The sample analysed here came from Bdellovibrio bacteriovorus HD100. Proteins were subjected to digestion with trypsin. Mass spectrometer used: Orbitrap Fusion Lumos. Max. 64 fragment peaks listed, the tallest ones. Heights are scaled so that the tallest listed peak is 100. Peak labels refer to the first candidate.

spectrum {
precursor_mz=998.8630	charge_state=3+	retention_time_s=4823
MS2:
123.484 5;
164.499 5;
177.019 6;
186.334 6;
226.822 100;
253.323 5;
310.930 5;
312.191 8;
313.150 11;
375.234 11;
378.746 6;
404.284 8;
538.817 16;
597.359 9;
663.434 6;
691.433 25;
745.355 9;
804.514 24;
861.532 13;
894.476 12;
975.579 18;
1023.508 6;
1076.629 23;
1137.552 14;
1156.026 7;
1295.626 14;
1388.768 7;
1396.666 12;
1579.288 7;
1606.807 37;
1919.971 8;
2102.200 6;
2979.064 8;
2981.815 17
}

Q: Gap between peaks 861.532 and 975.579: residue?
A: Observed difference: 114.047. Matching residue: asparagine (N). Residue mass: 114.043.

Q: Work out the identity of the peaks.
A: int PIT (312.191), int NTP (313.150), y3 (375.234), b1 (404.284), a4 (663.434), b4 (691.433), b5 (804.514), b6 (861.532), y8 (894.476), b7 (975.579), y9 (1023.508), b8 (1076.629), y10 (1137.552), y12 (1295.626), b12 (1388.768), y13 (1396.666), y15 (1606.807)

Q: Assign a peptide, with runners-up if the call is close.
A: (tmtpro)-VSSLLGNTPSGAPITSANEMTSTVTVR
Reliability: confident, 99%